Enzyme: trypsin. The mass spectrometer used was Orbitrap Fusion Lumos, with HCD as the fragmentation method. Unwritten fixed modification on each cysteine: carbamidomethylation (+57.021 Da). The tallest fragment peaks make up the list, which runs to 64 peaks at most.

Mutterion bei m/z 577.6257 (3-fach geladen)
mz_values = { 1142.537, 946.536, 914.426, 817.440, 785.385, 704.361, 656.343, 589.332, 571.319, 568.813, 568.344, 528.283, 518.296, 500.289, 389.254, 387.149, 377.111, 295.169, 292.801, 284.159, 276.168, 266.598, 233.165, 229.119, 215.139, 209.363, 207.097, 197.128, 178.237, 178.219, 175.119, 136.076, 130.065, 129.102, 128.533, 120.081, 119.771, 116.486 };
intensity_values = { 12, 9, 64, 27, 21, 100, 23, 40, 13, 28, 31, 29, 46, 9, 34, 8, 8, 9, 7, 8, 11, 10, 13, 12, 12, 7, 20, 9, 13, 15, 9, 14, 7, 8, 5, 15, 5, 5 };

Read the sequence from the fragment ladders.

With m/z 577.6257 and charge 3+, the precursor has a neutral mass of 1729.855 Da.

y series read C-terminus first; origin at water plus a proton (19.018):
y1 175.119: +156.101 = R
y2 276.168: +101.049 = T
y3 389.254: +113.086 = L/I
y4 518.296: +129.042 = E
y5 589.332: +71.036 = A
y6 704.361: +115.029 = D
y7 817.440: +113.079 = L/I
MH+ - last y ion: 913.42 = a gap, not read here

In the b series, reading runs from the N-terminus and begins at a proton (1.007):
b ion 528.283: +527.276 = a gap, not read here
b ion 656.343: +128.060 = Q
b ion 785.385: +129.042 = E
b ion 914.426: +129.041 = E
b ion 1142.537: +228.111 = a gap (could be D + L/I, or E + V, or M + P, in either order)

These steps get as far as [gap 527.276]QEELDAELTR, leaving the gaps open. L is written for L/I.

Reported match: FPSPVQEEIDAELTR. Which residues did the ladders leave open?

The gap of 527.276 is FPSPV, calculated 527.274.
The peptide's calculated mass is 1729.852 Da.

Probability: 98%
Marked peaks: 704.361 y6 | 914.426 b8 | 518.296 y4 | 589.332 y5 | 389.254 y3 | 528.283 b5 | 817.440 y7 | 656.343 b6 | 785.385 b7 | 120.081 immonium F | 571.319 y5-H2O | 1142.537 b10 | 215.139 int(LT) | 229.119 int(ID) | 276.168 y2 | 295.169 y5^2 | 175.119 y1 | 500.289 y4-H2O | 197.128 int(PV) | 284.159 int(SPV) | 387.149 int(QEE)